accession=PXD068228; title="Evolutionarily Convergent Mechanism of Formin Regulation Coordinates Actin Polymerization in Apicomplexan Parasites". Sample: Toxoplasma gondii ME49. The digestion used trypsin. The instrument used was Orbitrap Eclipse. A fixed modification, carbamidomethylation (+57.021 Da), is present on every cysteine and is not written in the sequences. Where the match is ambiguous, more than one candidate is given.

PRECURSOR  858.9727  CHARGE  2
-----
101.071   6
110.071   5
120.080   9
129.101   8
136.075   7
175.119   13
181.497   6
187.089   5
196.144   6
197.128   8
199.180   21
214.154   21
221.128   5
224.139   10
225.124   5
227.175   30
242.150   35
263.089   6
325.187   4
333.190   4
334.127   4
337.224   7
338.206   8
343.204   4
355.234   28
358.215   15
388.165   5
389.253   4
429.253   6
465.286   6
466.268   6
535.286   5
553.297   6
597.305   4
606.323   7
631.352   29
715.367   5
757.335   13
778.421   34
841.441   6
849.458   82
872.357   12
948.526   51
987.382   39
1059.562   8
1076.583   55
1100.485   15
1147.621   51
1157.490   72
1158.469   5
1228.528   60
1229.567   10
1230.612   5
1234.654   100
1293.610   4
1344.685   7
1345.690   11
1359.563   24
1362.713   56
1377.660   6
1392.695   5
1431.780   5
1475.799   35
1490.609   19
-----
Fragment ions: [(175.119, "y1"), (389.253, "y3"), (631.352, "y6"), (778.421, "y7"), (849.458, "y8"), (948.526, "y9"), (1076.583, "y10"), (1147.621, "y11"), (1234.654, "y12"), (1362.713, "y13"), (1475.799, "y14"), (242.150, "b2"), (355.234, "b3"), (1059.562, "y10-NH3"), (1345.690, "y13-NH3"), (224.139, "b2-H2O"), (225.124, "b2-NH3"), (337.224, "b3-H2O"), (338.206, "b3-NH3"), (465.286, "b4-H2O"), (466.268, "b4-NH3"), (553.297, "b5-NH3"), (101.071, "a1"), (214.154, "a2"), (199.180, "int(LL-CO)"), (227.175, "int(LL)"), (120.080, "imm(F)")]
Best candidate: QLLQSAQVAFGNATLR
Assignment confidence: almost certain, 99%
Calculated mass: 1715.9319 Da | Precursor error: -0.6 ppm | Matched intensity: 63% | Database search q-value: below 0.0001 | Protein's organism: Toxoplasma gondii | Precursor neutral mass: 1715.931 Da | Order taken from the database: Q1-L2, G11-A13, T14-L15